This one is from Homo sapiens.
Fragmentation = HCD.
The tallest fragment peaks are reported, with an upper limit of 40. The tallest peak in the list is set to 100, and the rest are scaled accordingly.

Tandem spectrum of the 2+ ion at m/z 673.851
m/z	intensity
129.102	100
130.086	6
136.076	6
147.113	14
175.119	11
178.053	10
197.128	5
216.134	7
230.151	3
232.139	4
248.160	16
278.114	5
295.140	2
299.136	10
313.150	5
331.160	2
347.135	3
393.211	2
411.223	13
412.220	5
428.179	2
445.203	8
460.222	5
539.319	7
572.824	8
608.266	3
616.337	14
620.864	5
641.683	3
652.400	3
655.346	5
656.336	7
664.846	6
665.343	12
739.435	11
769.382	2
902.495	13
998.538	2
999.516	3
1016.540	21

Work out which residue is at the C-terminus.
K = lysine.

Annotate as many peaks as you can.
147.113 y1, 248.160 y2, 411.223 y3, 539.319 y4, 652.400 y5, 739.435 y6, 902.495 y7, 1016.540 y8, 572.824 y9^2, 616.337 y10^2, 331.160 b3, 445.203 b4, 608.266 b5, 129.102 y1-H2O, 130.086 y1-NH3, 230.151 y2-H2O, 393.211 y3-H2O, 998.538 y8-H2O, 999.516 y8-NH3, 313.150 b3-H2O, 428.179 b4-NH3, 664.846 prec-H2O^2, 665.343 prec-NH3^2, 216.134 int(SK), 278.114 int(NY), 136.076 imm. Y

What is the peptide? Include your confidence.
N(deam)SKNYSLKYTK
Estimated confidence: very high

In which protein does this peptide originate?
Cylicin-1 (CYLC1, P35663), residues 272 to 282.

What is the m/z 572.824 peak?
For m/z 572.824, the assignment is y9^2: the last 9 residues (KNYSLKYTK), charge 2+.